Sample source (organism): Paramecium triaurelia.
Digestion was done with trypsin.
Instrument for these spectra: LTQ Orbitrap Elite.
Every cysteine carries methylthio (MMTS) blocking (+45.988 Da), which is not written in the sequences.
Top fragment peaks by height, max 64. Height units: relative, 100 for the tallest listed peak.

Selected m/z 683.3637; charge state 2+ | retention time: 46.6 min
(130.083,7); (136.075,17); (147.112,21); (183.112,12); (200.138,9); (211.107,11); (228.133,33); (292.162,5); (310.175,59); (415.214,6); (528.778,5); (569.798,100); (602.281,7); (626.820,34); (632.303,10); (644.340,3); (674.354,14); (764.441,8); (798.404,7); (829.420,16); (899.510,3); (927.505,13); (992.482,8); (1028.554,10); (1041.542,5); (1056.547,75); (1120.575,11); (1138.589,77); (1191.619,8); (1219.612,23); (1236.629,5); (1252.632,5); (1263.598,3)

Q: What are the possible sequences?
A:
1) LNPSRPVYQ[+0.9840]YK | secure

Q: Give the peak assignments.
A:
147.112  y1
310.175  y2
602.281  y4
798.404  y6
1041.542  y8
1138.589  y9
569.798  y9++
1252.632  y10
626.820  y10++
228.133  b2
764.441  b7
927.505  b8
1056.547  b9
528.778  b9++
1219.612  b10
1120.575  y9-H2O
211.107  b2-NH3
200.138  a2
899.510  a8
1028.554  a9
1191.619  a10
674.354  precursor-H2O++
136.075  imm Y